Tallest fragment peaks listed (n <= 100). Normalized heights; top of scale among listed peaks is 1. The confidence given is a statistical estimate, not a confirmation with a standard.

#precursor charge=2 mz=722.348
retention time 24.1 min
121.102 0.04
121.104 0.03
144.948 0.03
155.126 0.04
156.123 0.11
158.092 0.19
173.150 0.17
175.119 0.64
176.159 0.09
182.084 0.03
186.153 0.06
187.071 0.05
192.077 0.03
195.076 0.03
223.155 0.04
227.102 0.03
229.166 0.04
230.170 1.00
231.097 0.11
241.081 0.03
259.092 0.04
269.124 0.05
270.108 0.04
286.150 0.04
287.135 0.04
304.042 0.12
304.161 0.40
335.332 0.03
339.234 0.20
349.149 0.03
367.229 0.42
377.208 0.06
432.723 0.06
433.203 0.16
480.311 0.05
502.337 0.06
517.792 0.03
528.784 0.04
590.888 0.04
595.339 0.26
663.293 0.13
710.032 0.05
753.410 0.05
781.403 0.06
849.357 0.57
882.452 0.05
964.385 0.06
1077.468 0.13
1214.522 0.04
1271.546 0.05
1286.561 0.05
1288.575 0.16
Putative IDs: {"(tmt)-HLDGETEEER": "high, 99%"}
Chemical formula: C56[13C]4H95N16[15N]O24 | Calculated monoisotopic mass: 1442.6840 Da | Matched intensity: 74% | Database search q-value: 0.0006 | Protein match: Glutathione S-transferase Mu 1 (Gstm1, P10649) | Measured neutral mass: 1442.681 Da | Peptide ends: one end was not made by the enzyme
Fragment ions:
* 158.092 = y1-NH3
* 175.119 = y1
* 187.071 = int. GE
* 230.170 = intact tag
* 231.097 = int. ET
* 241.081 = int. EE-H2O
* 259.092 = int. EE
* 286.150 = y2-H2O
* 287.135 = y2-NH3
* 304.161 = y2
* 339.234 = a1
* 367.229 = b1
* 432.723 = b6-H2O^2
* 433.203 = y3
* 480.311 = b2
* 595.339 = b3
* 663.293 = y5
* 753.410 = a5
* 781.403 = b5
* 849.357 = y7
* 882.452 = b6
* 964.385 = y8
* 1077.468 = y9

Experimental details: The sample was prepared from Mus musculus. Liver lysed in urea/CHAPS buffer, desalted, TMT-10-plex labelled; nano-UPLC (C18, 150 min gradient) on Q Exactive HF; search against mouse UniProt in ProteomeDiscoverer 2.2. Peptides were generated by digestion with trypsin. Data acquired on Q Exactive HF.